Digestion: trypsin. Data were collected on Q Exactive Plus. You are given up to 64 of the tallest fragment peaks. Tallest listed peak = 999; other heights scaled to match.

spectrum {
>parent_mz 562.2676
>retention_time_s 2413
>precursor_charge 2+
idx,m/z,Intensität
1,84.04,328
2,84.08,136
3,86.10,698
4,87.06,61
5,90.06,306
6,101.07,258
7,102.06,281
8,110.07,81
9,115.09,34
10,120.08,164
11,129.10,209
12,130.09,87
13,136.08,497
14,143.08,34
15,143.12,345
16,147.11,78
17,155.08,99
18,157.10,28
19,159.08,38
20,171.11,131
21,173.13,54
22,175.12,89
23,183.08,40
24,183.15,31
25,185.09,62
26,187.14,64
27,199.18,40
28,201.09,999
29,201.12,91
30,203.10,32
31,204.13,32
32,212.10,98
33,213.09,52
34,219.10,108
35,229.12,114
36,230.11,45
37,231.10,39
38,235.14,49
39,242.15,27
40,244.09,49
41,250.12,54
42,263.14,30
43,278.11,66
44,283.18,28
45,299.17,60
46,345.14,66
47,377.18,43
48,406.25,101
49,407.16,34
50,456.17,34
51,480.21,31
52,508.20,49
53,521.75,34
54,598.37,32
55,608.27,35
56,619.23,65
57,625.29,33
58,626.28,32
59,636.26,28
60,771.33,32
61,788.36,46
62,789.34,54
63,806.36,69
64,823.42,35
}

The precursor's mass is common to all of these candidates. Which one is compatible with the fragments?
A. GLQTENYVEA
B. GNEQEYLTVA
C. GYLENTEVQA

GLQTENYVEA, choice A. Matched b and y ions by option: 5 for A, 2 for B and 1 for C.

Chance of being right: 0.99
Fragment ions:
  84.04 E-H2O immonium
  86.10 L/I immonium
  87.06 N immonium
  90.06 y(1)
  101.07 Q immonium
  102.06 E immonium
  136.08 Y immonium
  143.12 a(2)
  171.11 b(2)
  201.09 y(2)-H2O
  201.12 VE-CO internal
  203.10 TE-CO internal
  212.10 QT-H2O internal
  213.09 TE-H2O internal
  219.10 y(2)
  229.12 VE internal
  230.11 QT internal
  231.10 TE internal
  235.14 YV-CO internal
  242.15 LQ internal
  244.09 EN internal
  250.12 NY-CO internal
  263.14 YV internal
  278.11 NY internal
  299.17 b(3)
  345.14 TEN internal
  377.18 NYV internal
  407.16 ENY internal
  508.20 TENY internal
  625.29 b(6)-H2O
  626.28 b(6)-NH3
  788.36 b(7)-H2O
  789.34 b(7)-NH3
  806.36 b(7)